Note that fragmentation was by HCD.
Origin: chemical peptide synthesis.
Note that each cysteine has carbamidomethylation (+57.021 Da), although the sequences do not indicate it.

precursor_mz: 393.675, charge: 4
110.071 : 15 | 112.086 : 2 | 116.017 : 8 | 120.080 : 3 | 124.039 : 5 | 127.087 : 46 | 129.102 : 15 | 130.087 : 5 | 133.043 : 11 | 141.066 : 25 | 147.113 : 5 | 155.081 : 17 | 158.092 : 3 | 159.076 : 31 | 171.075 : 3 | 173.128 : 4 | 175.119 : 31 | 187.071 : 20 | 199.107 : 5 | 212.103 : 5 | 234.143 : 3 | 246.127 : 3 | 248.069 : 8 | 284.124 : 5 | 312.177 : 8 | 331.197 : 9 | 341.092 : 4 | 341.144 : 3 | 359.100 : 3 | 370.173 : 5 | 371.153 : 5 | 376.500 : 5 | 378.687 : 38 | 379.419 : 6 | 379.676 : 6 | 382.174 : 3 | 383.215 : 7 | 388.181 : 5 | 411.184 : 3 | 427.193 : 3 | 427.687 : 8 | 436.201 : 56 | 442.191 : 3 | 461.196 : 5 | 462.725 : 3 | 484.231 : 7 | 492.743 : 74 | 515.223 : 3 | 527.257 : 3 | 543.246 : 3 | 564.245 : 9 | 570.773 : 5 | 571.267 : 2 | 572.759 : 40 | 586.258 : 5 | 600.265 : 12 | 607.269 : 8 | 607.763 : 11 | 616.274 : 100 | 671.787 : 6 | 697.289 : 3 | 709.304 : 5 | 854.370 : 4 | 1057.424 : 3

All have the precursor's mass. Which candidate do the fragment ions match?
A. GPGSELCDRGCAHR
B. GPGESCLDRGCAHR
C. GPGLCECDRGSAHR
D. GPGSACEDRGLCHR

GPGESCLDRGCAHR, option B. Matched fragment ions of the b and y series: 13 for A, 17 for B, 6 for C and 6 for D.

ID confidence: very high
What each peak is:
175.119,y1
312.177,y2
383.215,y3
543.246,y4
600.265,y5
378.687,y6++
436.201,y7++
492.743,y8++
572.759,y9++
382.174,y9+++
616.274,y10++
411.184,y10+++
709.304,y12++
379.419,y13++++
155.081,b2
212.103,b3
341.144,b4
515.223,b10++
158.092,y1-NH3
370.173,y6-NH3++
854.370,y7-NH3
427.193,y7-H2O++
427.687,y7-NH3++
484.231,y8-NH3++
564.245,y9-NH3++
607.269,y10-H2O++
607.763,y10-NH3++
671.787,y11-H2O++
127.087,a2
159.076,GE-CO internal
187.071,GE internal
248.069,SC internal
284.124,PGE internal
371.153,PGES internal
110.071,imm. H
112.086,imm. R-NH3
133.043,imm. C(cam)